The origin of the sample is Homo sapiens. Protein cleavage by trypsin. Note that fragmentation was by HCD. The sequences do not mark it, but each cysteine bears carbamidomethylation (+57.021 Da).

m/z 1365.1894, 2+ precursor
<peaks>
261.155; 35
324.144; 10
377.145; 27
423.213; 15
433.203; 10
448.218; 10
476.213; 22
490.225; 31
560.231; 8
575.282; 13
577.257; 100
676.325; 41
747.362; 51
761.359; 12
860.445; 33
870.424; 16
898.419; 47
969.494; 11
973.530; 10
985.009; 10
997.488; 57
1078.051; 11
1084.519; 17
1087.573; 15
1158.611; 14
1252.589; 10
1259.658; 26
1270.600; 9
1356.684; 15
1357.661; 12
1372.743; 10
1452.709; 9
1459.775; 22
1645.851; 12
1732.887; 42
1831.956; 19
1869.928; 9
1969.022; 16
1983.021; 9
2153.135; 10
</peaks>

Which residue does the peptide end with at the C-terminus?
Lysine [K].

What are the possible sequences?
{"FNDVVWHVSWSITANILAVSGGDNK": "99%"}

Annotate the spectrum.
m/z 261.155: y2+
m/z 324.144: internal WH
m/z 377.145: b3+
m/z 423.213: internal VWH
m/z 433.203: y4+
m/z 448.218: a4+
m/z 476.213: b4+
m/z 490.225: y5+
m/z 560.231: y6-NH3+
m/z 575.282: b5+
m/z 577.257: y6+
m/z 676.325: y7+
m/z 747.362: y8+
m/z 761.359: b6+
m/z 860.445: y9+
m/z 870.424: a7+
m/z 898.419: b7+
m/z 969.494: a8+
m/z 973.530: y10+
m/z 985.009: y19++
m/z 997.488: b8+
m/z 1078.051: y20++
m/z 1084.519: b9+
m/z 1087.573: y11+
m/z 1158.611: y12+
m/z 1252.589: b10-H2O+
m/z 1259.658: y13+
m/z 1270.600: b10+
m/z 1356.684: prec-NH3++
m/z 1372.743: y14+
m/z 1452.709: b12-H2O+
m/z 1459.775: y15+
m/z 1645.851: y16+
m/z 1732.887: y17+
m/z 1831.956: y18+
m/z 1869.928: b16+
m/z 1969.022: y19+
m/z 1983.021: b17+